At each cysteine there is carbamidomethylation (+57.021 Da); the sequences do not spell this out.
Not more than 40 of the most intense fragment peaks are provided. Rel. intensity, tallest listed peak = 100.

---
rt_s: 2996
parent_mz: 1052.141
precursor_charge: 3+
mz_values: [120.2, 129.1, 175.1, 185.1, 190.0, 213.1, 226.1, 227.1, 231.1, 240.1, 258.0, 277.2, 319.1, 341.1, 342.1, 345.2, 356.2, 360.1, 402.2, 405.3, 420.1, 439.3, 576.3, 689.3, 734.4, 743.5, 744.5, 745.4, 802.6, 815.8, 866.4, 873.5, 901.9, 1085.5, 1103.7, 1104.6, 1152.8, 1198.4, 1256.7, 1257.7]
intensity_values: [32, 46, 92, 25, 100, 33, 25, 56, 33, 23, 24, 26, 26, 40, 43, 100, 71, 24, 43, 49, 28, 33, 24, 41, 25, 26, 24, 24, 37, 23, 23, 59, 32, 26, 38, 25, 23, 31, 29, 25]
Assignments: 120.2 [immonium F], 175.1 [y1], 277.2 [b2], 345.2 [y3], 405.3 [b3], 689.3 [y6], 802.6 [y7], 873.5 [y8], 901.9 [y19 2+], 1085.5 [y10], 1256.7 [y13], 1257.7 [y13 iso1]
Candidates:
- M[Oxidation]EQFTAQNEEEKTGGMAGGGPDALQTDGLR: 90%
Chemical formula: C128H204N38O51S2 | Monoisotopic mass: 3153.3979 Da | Matched intensity: 36% | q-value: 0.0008 | Organism: Mus musculus | Neutral mass: 3153.401 Da

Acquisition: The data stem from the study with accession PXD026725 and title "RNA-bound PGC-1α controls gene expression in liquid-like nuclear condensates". Sample species: Mus musculus. The study asks how the C-terminal domain of the transcriptional coactivator PGC-1α binds RNA and assembles protein complexes in muscle cells. Recombinant His-tagged PGC-1α CTD was used to pull down interacting proteins from C2C12 myotube nuclear extracts, with or without RNase treatment, against no-bait controls; TMT proteomics was also performed. Digestion enzyme: trypsin. Expect fragment mass errors of up to 0.5 m/z.